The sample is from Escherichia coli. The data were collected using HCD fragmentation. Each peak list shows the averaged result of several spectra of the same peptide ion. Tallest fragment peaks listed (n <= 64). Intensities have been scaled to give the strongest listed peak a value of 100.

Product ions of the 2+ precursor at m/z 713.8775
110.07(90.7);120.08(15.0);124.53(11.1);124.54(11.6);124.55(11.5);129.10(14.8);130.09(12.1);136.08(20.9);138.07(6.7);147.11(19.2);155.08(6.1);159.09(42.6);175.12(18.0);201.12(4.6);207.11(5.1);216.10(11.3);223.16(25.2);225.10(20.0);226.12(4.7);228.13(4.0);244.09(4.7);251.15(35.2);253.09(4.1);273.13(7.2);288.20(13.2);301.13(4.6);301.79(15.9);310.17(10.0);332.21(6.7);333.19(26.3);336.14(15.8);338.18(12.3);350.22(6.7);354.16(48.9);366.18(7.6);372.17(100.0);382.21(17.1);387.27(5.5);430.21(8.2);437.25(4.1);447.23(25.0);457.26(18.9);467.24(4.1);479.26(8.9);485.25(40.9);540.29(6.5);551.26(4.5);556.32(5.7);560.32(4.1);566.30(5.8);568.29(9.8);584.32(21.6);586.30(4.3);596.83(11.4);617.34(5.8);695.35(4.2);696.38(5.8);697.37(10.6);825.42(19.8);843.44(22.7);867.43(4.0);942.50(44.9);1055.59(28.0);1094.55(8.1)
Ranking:
1) FSHLVEPGLNWK: 0.99
Modifications: none
Theoretical neutral mass: 1425.7405 Da
Matched intensity: 80%
Bonds covered: 9 of 11
Protein match: Modulator of FtsH protease HflK (hflK, P0ABC7)
Protein positions: 114-125
Organism: Escherichia coli
Residues the ladder does not order: F1-S2, E6-P7
Marked peaks: 110.07 is H immonium | 120.08 is F immonium | 129.10 is y1-H2O | 130.09 is y1-NH3 | 147.11 is y1 | 155.08 is internal-PG | 159.09 is W immonium | 207.11 is a2 | 223.16 is internal-HL-CO | 225.10 is internal-SH | 228.13 is internal-LN | 251.15 is internal-HL | 273.13 is internal-NW-CO | 301.13 is internal-NW | 333.19 is y2 | 338.18 is internal-SHL | 350.22 is internal-HLV | 354.16 is b3-H2O | 372.17 is b3 | 382.21 is internal-PGLN | 430.21 is y3-NH3 | 437.25 is internal-SHLV | 447.23 is y3 | 457.26 is a4 | 467.24 is b4-H2O | 479.26 is internal-HLVE | 485.25 is b4 | 556.32 is a5 | 560.32 is y4 | 568.29 is internal-PGLNW | 584.32 is b5 | 596.83 is y10 2+ | 617.34 is y5 | 695.35 is b6-H2O | 697.37 is y6-NH3 | 825.42 is y7-H2O | 843.44 is y7 | 867.43 is b8 | 942.50 is y8 | 1055.59 is y9 | 1094.55 is b10